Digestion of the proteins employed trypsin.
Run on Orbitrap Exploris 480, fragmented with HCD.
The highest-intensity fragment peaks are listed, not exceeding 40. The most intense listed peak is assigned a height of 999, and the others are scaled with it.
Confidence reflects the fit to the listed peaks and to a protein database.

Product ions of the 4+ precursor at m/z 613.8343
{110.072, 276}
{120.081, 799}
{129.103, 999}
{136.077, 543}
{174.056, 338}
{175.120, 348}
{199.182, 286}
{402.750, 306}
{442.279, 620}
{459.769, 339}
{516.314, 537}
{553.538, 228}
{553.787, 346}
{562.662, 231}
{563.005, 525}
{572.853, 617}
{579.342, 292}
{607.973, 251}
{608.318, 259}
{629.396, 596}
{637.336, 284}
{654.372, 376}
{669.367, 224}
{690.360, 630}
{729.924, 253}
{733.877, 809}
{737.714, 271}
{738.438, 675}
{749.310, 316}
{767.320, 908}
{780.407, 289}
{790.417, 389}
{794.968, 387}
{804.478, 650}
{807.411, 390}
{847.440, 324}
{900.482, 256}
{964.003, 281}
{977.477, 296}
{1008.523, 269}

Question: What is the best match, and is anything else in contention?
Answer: DSGEKSYPIW[Dioxidation]LLLNPKHPAVR, fairly confident, 90%

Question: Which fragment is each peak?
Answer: 767.320 b7 | 738.438 y12 2+ | 804.478 y7 | 442.279 y4 | 572.853 y10 2+ | 629.396 y11 2+ | 136.077 immonium Y | 516.314 y9 2+ | 794.968 y13 2+ | 175.120 y1 | 459.769 y8 2+ | 749.310 b7-H2O | 402.750 y7 2+ | 579.342 y5 | 110.072 immonium H | 729.924 y12-NH3 2+ | 562.662 y14 3+

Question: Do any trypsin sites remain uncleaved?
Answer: 2, after K5 and K16.

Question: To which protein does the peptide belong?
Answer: Uncharacterized protein (DEACI_0572, A0A8S0VVP9), residues 12 to 32.

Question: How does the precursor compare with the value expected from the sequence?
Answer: Using the theoretical m/z of 613.8300, one obtains an error of +6.9 ppm.

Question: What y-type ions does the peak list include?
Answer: y1, y4, y5, y7, y8, y9, y10, y11, y12, y13 and y14.